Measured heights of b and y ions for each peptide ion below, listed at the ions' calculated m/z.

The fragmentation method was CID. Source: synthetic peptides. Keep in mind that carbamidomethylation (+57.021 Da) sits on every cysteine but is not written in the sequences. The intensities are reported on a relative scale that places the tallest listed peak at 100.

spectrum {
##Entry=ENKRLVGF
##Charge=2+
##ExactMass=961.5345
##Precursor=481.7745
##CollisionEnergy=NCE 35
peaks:
166.086=36 <y1>
223.108=32 <y2>
244.093=4 <b2>
264.648=12 <b4^2>
322.176=5 <y3>
360.232=36 <y6^2>
370.724=8 <b6^2>
372.188=4 <b3>
399.235=100 <b7^2>
417.253=61 <y7^2>
435.260=4 <y4>
528.289=3 <b4>
591.361=19 <y5>
641.373=6 <b5>
719.456=22 <y6>
740.441=14 <b6>
797.463=6 <b7>
}

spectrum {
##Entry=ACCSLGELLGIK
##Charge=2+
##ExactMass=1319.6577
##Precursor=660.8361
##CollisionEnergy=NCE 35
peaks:
232.075=14 <b2>
260.197=3 <y2>
317.218=27 <y3>
392.106=15 <b3>
430.302=16 <y4>
479.138=5 <b4>
543.386=19 <y5>
545.302=18 <y10^2>
592.222=32 <b5>
625.318=21 <y11^2>
649.243=8 <b6>
672.429=13 <y6>
729.451=100 <y7>
778.286=8 <b7>
842.535=21 <y8>
891.370=11 <b8>
929.567=44 <y9>
1004.454=30 <b9>
1061.475=7 <b10>
1089.597=92 <y10>
1174.559=34 <b11>
}

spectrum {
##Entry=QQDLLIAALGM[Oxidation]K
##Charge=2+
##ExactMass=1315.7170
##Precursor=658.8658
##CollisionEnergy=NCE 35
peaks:
257.124=5 <b2>
294.148=5 <y2>
351.170=29 <y3>
372.151=10 <b3>
416.752=5 <y8^2>
464.254=24 <y4>
473.294=5 <y9^2>
485.235=24 <b4>
530.807=14 <y10^2>
535.291=29 <y5>
594.836=14 <y11^2>
598.320=24 <b5>
606.328=100 <y6>
711.404=19 <b6>
719.412=86 <y7>
782.441=5 <b7>
832.496=52 <y8>
853.478=10 <b8>
945.580=14 <y9>
966.562=5 <b9>
1023.583=5 <b10>
1060.607=14 <y10>
1170.619=10 <b11>
}